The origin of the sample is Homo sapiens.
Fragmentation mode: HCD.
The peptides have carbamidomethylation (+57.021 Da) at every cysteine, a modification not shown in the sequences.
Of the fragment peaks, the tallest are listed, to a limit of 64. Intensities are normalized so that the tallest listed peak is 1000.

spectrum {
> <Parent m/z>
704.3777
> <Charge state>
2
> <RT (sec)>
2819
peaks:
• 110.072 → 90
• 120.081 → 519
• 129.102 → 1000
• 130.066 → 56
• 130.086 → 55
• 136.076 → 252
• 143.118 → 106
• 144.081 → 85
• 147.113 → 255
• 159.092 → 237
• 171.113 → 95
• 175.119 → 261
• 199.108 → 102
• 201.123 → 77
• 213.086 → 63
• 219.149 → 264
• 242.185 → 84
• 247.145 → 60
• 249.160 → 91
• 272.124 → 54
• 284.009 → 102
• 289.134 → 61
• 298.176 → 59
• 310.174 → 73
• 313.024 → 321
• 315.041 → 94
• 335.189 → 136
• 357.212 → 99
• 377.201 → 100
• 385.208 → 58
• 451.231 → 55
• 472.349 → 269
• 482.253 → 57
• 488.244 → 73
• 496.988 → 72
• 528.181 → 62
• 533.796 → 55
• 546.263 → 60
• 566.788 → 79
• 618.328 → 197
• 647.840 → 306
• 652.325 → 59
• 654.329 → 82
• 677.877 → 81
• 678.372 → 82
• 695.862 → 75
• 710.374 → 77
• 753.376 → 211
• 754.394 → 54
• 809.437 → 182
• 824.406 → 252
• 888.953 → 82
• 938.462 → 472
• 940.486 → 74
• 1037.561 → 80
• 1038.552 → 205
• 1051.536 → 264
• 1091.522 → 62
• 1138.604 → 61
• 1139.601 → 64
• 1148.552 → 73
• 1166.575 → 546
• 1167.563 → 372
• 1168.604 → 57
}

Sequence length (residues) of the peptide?
Residue count: 12.

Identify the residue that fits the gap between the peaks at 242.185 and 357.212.
Observed 115.027, residue mass 115.027, matched to aspartate (D).

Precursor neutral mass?
1406.741 Da = 2 × (m/z − 1.00728).

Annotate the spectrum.
m/z 147.113: y1 +K
m/z 377.201: y3 +TE
m/z 652.325: y5 +FQ
m/z 753.376: y6 +T
m/z 824.406: y7 +A
m/z 938.462: y8 +N
m/z 1051.536: y9 +L
m/z 1166.575: y10 +D
m/z 647.840: y11++ +K
m/z 242.185: b2 +IK
m/z 357.212: b3 +D
m/z 129.102: y1-H2O
m/z 130.086: y1-NH3
m/z 488.244: y4-NH3
m/z 1148.552: y10-H2O
m/z 695.862: parent-NH3++
m/z 120.081: F immonium

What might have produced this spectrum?
#1 IKDLNATFQTEK, probability 0.99

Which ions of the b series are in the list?
b2 and b3.